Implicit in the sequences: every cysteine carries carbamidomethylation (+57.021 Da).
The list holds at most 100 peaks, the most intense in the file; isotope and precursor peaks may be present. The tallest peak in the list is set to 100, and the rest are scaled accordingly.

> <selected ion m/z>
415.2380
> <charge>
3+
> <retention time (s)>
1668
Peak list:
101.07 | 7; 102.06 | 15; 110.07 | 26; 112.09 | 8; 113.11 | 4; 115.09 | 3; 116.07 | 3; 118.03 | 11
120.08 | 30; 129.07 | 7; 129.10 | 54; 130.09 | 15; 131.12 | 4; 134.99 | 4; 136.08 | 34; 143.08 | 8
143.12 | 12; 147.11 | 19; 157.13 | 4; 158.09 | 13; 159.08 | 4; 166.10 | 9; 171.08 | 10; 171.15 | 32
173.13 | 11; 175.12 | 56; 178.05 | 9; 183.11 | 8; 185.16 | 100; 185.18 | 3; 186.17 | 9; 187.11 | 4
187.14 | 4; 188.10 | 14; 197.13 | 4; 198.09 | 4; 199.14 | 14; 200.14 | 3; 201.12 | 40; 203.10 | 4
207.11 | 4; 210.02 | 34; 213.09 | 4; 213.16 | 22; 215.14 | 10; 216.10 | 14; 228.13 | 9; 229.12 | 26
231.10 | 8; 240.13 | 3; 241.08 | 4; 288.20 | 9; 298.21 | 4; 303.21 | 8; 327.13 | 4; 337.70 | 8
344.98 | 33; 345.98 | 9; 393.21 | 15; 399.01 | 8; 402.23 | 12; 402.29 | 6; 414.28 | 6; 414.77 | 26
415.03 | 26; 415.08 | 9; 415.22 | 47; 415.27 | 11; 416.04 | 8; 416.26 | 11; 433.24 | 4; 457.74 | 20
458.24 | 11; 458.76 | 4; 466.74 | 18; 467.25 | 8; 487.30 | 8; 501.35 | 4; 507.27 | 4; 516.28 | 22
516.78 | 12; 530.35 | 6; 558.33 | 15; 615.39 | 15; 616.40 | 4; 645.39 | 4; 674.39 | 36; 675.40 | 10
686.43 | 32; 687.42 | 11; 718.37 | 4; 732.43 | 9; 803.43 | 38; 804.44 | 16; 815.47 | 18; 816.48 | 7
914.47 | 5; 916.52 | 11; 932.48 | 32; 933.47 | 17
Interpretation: VLN[Deamidated]TEANVVRK
Probability correct: 0.99
Modifications: deamidation on N3; Molecular formula: C53H94N16O18; Error: -0.8 ppm; Share of listed intensity explained: 27%; Bonds covered: 8 of 10; Protein: Sulfhydryl oxidase 1 (QSOX1, O00391); Protein positions: 218-228; Organism: Homo sapiens; Measured neutral mass: 1242.692 Da; Order not fixed by the main ion series: V1-L2
Assigned peaks:
ion	m/z
immonium E	102.06
immonium R-NH3	112.09
y(1)-H2O	129.10
y(1)-NH3	130.09
y(1)	147.11
a(2)	185.16
a(2) iso1	186.17
b(2)	213.16
y(2)	303.21
y(8)++	458.76
y(4)	501.35
y(9)-H2O++	507.27
y(9)++	516.28
y(9)++ iso1	516.78
y(5)	615.39
y(5) iso1	616.40
y(6)	686.43
y(7)	815.47
y(7) iso1	816.48
y(8)	916.52

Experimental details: Sample from Homo sapiens. Cleaved with trypsin. Fragmentation = HCD.